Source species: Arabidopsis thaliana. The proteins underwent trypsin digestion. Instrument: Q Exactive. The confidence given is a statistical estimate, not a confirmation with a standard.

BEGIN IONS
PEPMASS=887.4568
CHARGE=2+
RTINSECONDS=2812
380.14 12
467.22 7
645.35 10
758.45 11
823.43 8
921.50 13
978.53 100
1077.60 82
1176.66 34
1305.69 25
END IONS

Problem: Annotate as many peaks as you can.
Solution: 645.35 y5, 758.45 y6, 921.50 y7, 978.53 y8, 1077.60 y9, 1176.66 y10, 1305.69 y11

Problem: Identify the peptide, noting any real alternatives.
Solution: FASYEVVGYLVEELR
Confidence: 99%

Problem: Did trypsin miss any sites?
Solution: No, none.

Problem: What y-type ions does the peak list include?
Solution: y5, y6, y7, y8, y9, y10 and y11.